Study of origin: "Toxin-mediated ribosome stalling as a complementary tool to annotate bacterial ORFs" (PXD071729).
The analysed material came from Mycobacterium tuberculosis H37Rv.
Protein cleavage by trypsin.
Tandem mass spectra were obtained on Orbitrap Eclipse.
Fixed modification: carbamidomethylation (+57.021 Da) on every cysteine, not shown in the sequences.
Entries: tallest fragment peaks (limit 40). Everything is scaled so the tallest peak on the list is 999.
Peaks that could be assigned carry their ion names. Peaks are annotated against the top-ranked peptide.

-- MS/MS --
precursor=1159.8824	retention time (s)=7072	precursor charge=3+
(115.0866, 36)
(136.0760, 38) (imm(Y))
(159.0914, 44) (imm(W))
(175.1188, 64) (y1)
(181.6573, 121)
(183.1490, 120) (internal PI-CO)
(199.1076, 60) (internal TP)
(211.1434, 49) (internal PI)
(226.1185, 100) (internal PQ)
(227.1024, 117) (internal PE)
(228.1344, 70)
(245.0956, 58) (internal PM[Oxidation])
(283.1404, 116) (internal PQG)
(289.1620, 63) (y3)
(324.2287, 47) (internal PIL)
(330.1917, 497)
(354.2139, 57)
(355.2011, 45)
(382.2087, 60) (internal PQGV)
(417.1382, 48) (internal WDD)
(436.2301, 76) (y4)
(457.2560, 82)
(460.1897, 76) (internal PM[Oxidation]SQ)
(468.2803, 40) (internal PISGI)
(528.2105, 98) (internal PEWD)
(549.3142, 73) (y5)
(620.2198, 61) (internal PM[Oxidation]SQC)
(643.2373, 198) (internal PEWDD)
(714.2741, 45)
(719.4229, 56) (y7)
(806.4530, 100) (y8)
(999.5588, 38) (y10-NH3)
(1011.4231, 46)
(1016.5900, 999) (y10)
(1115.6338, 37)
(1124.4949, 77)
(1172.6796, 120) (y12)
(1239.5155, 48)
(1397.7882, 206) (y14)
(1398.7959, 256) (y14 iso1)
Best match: YCTPM[Oxidation]SQCPILAPEWDDPQGVPISGILFGGR (prob. 90%)
Modifications: oxidation on M5; Chemical formula: C154H233N39O47S3; Calculated monoisotopic mass: 3476.6203 Da; Error: +1.5 ppm; Intensity explained: 74%; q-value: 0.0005; Protein: Phosphoenolpyruvate carboxykinase [GTP] (pckG, P9WIH3); Organism: Mycobacterium tuberculosis; Precursor neutral mass: 3476.625 Da